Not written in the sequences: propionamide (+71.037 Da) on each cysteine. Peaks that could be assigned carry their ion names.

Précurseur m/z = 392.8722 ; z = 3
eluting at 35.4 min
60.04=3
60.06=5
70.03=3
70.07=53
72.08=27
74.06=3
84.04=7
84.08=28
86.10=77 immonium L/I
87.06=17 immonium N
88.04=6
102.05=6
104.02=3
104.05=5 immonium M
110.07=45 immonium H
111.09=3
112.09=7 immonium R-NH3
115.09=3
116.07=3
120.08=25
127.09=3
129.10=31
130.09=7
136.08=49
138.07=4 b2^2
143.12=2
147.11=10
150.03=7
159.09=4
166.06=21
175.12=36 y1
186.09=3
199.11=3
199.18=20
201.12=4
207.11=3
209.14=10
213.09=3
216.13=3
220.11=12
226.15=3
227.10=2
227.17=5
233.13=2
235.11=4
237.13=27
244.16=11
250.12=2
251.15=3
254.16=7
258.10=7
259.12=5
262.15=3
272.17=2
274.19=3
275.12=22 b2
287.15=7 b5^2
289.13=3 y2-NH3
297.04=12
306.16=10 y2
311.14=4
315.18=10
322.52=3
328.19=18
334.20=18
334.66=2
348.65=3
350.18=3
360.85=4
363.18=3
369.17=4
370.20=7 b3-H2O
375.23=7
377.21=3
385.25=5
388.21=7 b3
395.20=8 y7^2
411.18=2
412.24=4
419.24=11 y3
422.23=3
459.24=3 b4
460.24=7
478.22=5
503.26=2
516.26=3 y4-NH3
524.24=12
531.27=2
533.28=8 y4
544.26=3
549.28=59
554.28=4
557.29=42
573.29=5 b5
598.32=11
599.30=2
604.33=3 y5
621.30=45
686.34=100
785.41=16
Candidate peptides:
1) HHIANANLMR	99%
Modified residues: none; Backbone bonds with an ion: 8 of 9; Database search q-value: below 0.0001; Protein's organism: Homo sapiens; Neutral mass: 1175.595 Da

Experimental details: The analysed material came from Homo sapiens. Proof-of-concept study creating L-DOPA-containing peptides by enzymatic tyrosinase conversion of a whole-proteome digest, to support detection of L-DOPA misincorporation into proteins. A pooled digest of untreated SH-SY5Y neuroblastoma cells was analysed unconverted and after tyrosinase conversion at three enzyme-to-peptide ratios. Sample details: strain: SH-SY5Y; material: cell lysate tryptic digest (pooled, untreated cells); treatment: none (unconverted control digest); dose: none. Proteins were cut into peptides with trypsin. The instrument was Q Exactive.